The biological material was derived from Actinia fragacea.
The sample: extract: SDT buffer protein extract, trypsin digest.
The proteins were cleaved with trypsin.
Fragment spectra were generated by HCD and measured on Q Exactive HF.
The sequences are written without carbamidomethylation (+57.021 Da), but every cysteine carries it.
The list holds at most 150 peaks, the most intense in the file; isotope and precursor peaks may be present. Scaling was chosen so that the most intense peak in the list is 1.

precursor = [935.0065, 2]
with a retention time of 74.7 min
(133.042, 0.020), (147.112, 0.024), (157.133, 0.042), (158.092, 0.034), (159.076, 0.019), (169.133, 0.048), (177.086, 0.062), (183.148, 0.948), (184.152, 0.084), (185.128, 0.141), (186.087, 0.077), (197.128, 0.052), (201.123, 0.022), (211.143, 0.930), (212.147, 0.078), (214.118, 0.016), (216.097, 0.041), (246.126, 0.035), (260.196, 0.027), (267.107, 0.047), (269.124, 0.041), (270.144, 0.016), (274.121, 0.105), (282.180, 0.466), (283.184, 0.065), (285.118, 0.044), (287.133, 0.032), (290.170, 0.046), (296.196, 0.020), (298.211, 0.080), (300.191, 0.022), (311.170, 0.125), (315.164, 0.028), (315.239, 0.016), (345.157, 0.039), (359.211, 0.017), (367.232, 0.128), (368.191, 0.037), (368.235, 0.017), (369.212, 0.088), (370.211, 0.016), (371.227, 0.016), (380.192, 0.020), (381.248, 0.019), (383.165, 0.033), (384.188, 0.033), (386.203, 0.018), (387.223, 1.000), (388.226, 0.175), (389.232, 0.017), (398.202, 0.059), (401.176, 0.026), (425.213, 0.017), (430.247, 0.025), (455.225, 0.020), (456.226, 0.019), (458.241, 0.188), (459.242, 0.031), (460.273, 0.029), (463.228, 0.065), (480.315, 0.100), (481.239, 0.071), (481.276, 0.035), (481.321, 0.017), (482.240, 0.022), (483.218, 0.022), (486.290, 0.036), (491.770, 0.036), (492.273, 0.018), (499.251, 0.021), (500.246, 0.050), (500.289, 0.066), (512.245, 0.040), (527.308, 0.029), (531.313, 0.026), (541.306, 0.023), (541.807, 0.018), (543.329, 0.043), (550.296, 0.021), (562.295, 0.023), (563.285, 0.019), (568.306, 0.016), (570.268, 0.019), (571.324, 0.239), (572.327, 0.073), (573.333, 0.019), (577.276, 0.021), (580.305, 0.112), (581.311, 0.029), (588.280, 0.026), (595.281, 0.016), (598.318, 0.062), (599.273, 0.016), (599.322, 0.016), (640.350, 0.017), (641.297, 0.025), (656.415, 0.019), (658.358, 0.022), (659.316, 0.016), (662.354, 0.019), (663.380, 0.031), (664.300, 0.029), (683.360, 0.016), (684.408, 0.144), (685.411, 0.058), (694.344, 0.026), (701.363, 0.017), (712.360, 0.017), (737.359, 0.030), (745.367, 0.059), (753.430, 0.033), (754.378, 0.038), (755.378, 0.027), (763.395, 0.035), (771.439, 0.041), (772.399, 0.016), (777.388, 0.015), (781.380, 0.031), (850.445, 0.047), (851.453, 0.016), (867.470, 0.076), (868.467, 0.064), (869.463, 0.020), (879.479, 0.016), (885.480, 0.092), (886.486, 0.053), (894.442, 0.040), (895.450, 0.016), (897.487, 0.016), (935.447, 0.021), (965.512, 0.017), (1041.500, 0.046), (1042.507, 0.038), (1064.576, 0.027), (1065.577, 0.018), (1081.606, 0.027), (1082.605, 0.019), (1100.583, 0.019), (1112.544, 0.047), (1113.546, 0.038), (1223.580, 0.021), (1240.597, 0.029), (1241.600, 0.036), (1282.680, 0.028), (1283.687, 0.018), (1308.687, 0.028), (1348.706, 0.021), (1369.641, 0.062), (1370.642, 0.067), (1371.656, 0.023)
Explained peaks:
- y2, 177.086
- y3, 290.170
- y4, 387.223
- y5, 486.290
- b2, 185.128
- b3, 298.211
- b4, 458.241
- b5, 571.324
- b6, 684.408
- b7, 771.439
- b8, 885.480
- b10, 1081.606
- b12, 1282.680
- y2-H2O, 159.076
- y4-H2O, 369.212
- b7-H2O, 753.430
- b8-H2O, 867.470
- b9-NH3, 965.512
- b10-NH3, 1064.576
- a2, 157.133
- a4, 430.247
- a5, 543.329
- a6, 656.415
- int PIA, 282.180
- int NPV, 311.170
- int ISN, 315.164
- int VPIA, 381.248
- int SNPV, 398.202
- int NPVN, 425.213
- int PVNST, 499.251
- int IICI, 500.289
- int PVNSTV, 598.318
- immonium C(cam), 133.042
- int PIA M+1, 283.184
- y4 M+1, 388.226
- y4 M+2, 389.232
- b4 M+1, 459.242
- b5 M+1, 572.327
- b5 M+2, 573.333
- int PVNSTV M+1, 599.322
- b6 M+1, 685.411
- b8-H2O M+1, 868.467
- b8-H2O M+2, 869.463
- b8 M+1, 886.486
- b10-NH3 M+1, 1065.577
- b10 M+1, 1082.605
- b12 M+1, 1283.687
Top hit: AIICIISNPVNSTVPIAS
Est. probability: 99%
Modifications: only the fixed ones; Mass error: -5.0 ppm; Matched intensity: 44%; Bonds covered: 13 of 17; From protein: Malate dehydrogenase (LOC116287870, A0A6P8H4G2); Residues: 140-157; Precursor neutral mass: 1867.998 Da; Peptide ends: one end was not made by the enzyme